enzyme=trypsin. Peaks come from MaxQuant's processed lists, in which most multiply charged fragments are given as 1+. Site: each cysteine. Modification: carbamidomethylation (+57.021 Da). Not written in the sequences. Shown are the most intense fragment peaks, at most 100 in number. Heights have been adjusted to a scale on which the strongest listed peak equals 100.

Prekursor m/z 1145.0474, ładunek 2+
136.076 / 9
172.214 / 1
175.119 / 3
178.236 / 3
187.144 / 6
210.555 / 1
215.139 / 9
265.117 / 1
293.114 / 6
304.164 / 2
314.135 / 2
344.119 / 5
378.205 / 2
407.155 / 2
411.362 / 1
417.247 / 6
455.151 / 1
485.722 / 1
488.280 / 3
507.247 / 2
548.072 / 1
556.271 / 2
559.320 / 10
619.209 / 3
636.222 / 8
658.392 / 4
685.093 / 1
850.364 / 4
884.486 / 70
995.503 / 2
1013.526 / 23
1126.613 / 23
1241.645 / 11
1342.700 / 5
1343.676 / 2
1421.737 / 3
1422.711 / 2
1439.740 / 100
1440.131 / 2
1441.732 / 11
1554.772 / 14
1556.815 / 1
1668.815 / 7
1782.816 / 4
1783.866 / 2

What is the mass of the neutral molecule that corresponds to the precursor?
2288.080 Da, calculated as (m/z − 1.00728) × 2.

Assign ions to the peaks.
y1 at 175.119; y2 at 304.164; y3 at 417.247; y4 at 488.280; y5 at 559.320; y6 at 658.392; y8 at 884.486; y9 at 1013.526; y10 at 1126.613; y11 at 1241.645; y12 at 1342.700; y13 at 1439.740; y14 at 1554.772; y15 at 1668.815; b2 at 215.139; b3 at 378.205; b4 at 507.247; b7 at 850.364; y9-H2O at 995.503; y13-H2O at 1421.737; y13-NH3 at 1422.711; a2 at 187.144; internal YE-CO at 265.117; internal YE at 293.114; internal DPT at 314.135; internal NND at 344.119; internal YEN at 407.155; immonium Y at 136.076

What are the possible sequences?
TLYENNDPTDLEPEVAALER
Confidence in the match: 99%

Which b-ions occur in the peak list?
b2, b3, b4 and b7.

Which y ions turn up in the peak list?
y1, y2, y3, y4, y5, y6, y8, y9, y10, y11, y12, y13, y14 and y15.